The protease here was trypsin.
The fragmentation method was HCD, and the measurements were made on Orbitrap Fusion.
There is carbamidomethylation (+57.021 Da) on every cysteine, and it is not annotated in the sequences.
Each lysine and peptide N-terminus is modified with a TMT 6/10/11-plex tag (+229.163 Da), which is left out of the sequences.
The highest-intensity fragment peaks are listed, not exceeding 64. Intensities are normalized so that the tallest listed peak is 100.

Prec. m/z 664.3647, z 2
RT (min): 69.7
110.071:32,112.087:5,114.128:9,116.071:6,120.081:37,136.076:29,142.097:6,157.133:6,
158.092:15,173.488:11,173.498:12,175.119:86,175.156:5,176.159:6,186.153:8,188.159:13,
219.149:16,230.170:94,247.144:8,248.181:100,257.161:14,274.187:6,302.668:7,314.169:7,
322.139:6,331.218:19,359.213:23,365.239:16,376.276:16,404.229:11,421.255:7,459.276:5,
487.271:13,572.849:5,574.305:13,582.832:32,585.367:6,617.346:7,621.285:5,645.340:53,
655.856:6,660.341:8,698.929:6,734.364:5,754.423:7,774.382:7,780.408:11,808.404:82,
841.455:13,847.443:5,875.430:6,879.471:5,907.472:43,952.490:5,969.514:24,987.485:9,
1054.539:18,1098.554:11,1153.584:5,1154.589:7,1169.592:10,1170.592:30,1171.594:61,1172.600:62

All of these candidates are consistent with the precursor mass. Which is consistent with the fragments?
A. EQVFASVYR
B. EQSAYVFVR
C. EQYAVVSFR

B, namely EQSAYVFVR.

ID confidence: 0.99
Peak assignments: 175.119 -> y1, 274.187 -> y2, 421.255 -> y3, 754.423 -> y6, 841.455 -> y7, 969.514 -> y8, 359.213 -> b1, 487.271 -> b2, 574.305 -> b3, 645.340 -> b4, 808.404 -> b5, 907.472 -> b6, 1054.539 -> b7, 158.092 -> y1-NH3, 257.161 -> y2-NH3, 404.229 -> y3-NH3, 952.490 -> y8-NH3, 331.218 -> a1, 459.276 -> a2, 617.346 -> a4, 780.408 -> a5, 879.471 -> a6, 655.856 -> precursor-NH3(2+), 219.149 -> int VF-CO, 247.144 -> int VF, 322.139 -> int SAY, 112.087 -> imm(R-NH3), 120.081 -> imm(F), 136.076 -> imm(Y), 230.170 -> tag ion